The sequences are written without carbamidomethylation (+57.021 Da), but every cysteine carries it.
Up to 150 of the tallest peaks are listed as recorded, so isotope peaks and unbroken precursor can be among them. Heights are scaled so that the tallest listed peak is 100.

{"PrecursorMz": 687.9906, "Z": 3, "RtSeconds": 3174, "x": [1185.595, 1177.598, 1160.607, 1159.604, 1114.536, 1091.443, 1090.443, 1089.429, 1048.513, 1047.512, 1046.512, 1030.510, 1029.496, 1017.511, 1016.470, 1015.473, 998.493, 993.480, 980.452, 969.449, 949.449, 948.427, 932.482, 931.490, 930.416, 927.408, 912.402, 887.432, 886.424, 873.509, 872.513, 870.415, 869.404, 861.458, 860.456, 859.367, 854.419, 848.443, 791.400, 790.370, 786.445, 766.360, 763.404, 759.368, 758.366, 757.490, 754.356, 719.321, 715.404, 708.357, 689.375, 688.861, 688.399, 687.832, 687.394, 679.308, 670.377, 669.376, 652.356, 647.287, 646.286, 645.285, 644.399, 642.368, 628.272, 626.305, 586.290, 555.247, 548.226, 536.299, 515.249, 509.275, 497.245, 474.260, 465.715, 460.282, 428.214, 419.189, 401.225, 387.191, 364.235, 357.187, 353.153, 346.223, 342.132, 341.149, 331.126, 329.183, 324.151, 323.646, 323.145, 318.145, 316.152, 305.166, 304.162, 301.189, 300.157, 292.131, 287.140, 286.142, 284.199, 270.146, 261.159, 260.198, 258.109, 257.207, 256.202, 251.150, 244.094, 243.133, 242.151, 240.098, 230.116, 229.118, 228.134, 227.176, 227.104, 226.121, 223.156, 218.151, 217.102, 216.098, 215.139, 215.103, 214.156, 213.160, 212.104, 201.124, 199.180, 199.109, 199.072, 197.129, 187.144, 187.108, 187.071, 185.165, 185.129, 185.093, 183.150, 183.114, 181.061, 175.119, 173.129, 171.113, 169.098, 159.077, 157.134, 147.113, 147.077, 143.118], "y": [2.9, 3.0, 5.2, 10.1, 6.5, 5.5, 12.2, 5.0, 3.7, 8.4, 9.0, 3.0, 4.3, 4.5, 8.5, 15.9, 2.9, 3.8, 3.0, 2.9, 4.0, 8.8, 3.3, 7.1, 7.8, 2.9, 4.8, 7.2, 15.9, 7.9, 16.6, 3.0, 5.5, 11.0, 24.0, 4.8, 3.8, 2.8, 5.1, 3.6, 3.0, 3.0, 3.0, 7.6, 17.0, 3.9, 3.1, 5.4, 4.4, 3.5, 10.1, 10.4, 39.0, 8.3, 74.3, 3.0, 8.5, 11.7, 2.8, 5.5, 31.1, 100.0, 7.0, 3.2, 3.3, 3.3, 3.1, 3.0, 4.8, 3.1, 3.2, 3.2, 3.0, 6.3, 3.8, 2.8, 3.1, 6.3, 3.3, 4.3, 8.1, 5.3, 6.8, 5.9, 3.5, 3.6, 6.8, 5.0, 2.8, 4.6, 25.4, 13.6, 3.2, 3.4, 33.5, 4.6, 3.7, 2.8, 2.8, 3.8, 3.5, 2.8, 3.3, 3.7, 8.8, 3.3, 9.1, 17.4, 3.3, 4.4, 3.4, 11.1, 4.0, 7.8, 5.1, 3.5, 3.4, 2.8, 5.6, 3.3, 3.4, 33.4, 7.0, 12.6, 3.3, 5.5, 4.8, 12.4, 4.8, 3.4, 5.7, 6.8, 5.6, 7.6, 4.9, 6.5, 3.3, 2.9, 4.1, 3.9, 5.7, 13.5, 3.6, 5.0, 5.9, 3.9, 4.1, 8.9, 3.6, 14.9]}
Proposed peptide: VDSSTTQASAVEQLPEDER (prob. 0.99)
Monoisotopic mass: 2060.9498 Da | Precursor error: +0.1 ppm | Intensity explained: 32% | Bond coverage: 11 of 18 | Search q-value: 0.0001 | From protein: Uncharacterized protein (GL50803_0017055, A8BNT2) | Organism: Giardia intestinalis | Measured neutral mass: 2060.950 Da | Stretches of unproven order: V1-D2, S3-Q7, A8-A10
Peak identities: 645.285 y5, 304.162 y2, 646.286 y5 isotope, 323.145 y5^2, 758.366 y6, 1015.473 y8, 886.424 y7, 175.119 y1, 215.103 b2, 948.427 b10, 1016.470 y8 isotope, 930.416 b10-18, 187.108 a2, 759.368 y6 isotope, 887.432 y7 isotope, 1114.536 y9, 419.189 y3, 869.404 y7-17, 647.287 y5 2nd isotope, 719.321 b7, 329.183 ASAV internal, 548.226 y4, 323.646 y5^2 isotope, 387.191 SAVE internal, 300.157 AVE internal, 342.132 PED internal, 305.166 y2 isotope, 428.214 AVEQ internal, 870.415 y7-17 isotope, 324.151 y5^2 2nd isotope

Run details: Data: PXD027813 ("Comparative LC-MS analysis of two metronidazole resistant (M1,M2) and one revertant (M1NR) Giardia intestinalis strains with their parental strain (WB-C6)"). Sample from Giardia lamblia ATCC 50803. The sample: material: trophozoite cells; medium: TYI-S-33; strain: WB-C6; genotype: parental, metronidazole sensitive. Proteins were digested with trypsin. Data were collected with HCD fragmentation on Q Exactive Plus.